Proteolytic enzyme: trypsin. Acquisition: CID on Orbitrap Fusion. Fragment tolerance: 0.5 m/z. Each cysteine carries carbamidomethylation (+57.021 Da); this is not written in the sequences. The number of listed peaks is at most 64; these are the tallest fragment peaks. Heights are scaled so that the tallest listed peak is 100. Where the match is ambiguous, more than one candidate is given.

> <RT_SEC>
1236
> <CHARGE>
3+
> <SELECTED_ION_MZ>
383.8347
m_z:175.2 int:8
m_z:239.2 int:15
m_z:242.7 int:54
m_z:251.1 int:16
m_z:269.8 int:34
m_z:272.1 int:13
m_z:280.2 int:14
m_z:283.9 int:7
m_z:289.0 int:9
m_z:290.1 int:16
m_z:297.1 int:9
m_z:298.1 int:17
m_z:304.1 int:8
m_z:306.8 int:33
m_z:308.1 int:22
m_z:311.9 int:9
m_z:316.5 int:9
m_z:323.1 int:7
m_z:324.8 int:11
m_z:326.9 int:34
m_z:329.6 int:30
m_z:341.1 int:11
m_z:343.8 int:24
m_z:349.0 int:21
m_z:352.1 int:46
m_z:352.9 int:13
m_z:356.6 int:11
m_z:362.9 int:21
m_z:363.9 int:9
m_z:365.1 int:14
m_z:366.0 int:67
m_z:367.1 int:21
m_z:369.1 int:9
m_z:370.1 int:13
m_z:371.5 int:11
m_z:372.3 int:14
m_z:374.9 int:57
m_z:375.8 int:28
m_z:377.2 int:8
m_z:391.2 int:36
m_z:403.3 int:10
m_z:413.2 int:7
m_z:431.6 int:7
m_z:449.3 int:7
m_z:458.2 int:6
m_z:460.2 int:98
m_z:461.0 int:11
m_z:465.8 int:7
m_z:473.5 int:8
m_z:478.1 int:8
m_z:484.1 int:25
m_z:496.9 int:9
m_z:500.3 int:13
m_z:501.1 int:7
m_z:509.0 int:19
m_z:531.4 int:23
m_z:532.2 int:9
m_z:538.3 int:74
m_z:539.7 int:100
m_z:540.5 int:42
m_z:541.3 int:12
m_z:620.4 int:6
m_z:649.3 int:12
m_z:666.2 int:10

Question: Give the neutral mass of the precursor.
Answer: The value is 1148.482 Da, the product of (m/z − 1.00728) and 3.

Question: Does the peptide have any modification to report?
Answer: No reportable modification.

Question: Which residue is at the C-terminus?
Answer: D (aspartate).

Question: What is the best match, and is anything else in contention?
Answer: ACHDQFRTD - 99%

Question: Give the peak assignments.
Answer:
- y8²⁺, 539.7
- y7²⁺, 460.2
- y4, 538.3
- b4²⁺, 242.7
- y3, 391.2
- y4²⁺, 269.8
- b5²⁺, 306.8
- b4, 484.1
- b8²⁺, 509.0
- a3, 341.1
- y5, 666.2
- b3, 369.1
- b7-H2O²⁺, 449.3
- b7²⁺, 458.2

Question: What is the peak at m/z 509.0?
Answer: You are looking at b8²⁺ at m/z 509.0, which corresponds to the first 8 residues (ACHDQFRT), charge 2+.

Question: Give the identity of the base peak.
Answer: The peak at m/z 539.7 is y8²⁺: the last 8 residues (CHDQFRTD), charge 2+.